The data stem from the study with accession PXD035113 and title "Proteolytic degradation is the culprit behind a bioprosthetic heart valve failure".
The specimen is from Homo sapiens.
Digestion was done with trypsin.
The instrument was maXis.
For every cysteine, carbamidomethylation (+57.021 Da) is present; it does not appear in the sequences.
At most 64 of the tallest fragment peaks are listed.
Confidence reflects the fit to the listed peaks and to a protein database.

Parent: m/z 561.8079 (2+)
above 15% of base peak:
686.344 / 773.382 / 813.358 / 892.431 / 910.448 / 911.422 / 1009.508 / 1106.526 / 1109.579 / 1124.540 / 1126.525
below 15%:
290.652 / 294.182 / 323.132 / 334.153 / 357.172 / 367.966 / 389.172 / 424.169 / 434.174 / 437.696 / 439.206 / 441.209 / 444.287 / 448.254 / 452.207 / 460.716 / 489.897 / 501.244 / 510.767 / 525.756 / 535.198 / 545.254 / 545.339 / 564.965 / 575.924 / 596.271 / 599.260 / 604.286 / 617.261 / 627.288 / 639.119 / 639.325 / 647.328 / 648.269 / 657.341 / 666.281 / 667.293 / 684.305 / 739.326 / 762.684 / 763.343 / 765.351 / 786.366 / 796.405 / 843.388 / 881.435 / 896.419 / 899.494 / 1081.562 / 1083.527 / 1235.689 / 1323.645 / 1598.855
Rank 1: no confident match